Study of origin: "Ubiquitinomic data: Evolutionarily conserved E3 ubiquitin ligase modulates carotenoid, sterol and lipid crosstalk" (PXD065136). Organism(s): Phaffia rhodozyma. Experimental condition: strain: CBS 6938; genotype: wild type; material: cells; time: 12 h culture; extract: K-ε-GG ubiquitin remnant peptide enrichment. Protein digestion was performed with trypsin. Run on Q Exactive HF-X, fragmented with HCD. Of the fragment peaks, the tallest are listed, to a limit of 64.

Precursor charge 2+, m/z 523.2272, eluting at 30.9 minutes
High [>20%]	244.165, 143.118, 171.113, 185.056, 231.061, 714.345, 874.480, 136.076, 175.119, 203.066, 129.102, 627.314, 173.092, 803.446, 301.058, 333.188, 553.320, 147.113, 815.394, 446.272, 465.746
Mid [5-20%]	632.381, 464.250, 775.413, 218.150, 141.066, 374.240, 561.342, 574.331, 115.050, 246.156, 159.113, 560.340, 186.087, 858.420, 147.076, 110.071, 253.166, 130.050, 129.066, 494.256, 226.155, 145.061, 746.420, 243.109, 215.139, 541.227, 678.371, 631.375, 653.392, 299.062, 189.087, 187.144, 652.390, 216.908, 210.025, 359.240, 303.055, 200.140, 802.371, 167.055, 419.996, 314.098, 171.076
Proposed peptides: {"DDTSYGYPK": "99%"}
Mods: none; Molecular formula: C46H64N10O18; Intensity explained: 29%; Cleavages seen: 6 of 8; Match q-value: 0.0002; Taxon: Phaffia rhodozyma; Residues whose order the peaks leave open: G6-Y7
Fragment ions: 147.113 (y1+); 244.165 (y2+); 464.250 (y4+); 627.314 (y5+); 714.345 (y6+); 815.394 (y7+); 231.061 (b2+); 129.102 (y1-H2O+); 226.155 (y2-H2O+); 314.098 (b3-H2O+); 203.066 (a2+); 136.076 (imm(Y))